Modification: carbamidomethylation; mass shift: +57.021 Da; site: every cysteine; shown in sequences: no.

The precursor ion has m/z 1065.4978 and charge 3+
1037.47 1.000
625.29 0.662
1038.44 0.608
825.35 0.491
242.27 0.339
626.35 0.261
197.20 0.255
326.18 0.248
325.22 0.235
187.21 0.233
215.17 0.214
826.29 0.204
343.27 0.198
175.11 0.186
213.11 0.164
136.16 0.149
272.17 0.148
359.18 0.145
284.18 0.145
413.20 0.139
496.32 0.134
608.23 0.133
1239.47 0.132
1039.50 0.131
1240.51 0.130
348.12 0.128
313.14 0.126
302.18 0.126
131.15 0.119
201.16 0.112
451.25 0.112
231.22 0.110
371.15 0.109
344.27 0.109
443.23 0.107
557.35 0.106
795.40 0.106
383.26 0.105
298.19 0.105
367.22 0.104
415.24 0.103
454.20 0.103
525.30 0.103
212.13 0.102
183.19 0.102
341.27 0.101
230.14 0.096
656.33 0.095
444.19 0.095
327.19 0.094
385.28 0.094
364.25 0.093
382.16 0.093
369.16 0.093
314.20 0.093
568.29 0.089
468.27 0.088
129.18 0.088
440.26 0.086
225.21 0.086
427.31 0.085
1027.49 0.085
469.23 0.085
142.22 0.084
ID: ITEAGLAYAHPFPLSCVQSDPDAEPYW(+3.99)R (0.40)
Marked peaks: y8 = 1037.47, y4 = 625.29, y8 13C = 1038.44, y6 = 825.35, y4 13C = 626.35, b2-H2O = 197.20, b3-H2O = 326.18, a2 = 187.21, b2 = 215.17, y6 13C = 826.29, y1 = 175.11, imm(Y) = 136.16, y6²⁺ = 413.20, y4-NH3 = 608.23, y10 = 1239.47, y2-NH3 = 348.12, y4²⁺ = 313.14, a6 = 557.35, b4 = 415.24, b5-H2O = 454.20, y2²⁺ = 183.19, b7 = 656.33, b10 = 1027.49

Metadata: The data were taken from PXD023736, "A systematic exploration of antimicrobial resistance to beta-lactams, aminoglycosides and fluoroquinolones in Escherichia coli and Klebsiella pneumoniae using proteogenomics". Sample origin: Escherichia coli. Clinical Escherichia coli and Klebsiella pneumoniae isolates were profiled by whole genome sequencing, broth microdilution susceptibility testing and shotgun proteomics to see which antimicrobial resistance proteins can be detected by LC-MS/MS and explain resistance to beta-lactams, aminoglycosides and fluoroquinolones. Protein abundances, including porins, were compared between resistant and susceptible isolates. Enzymatic digestion was performed using trypsin. The instrument in this experiment was Orbitrap Fusion Lumos; ions were fragmented by HCD. Fragment m/z values are accurate only to about 0.5.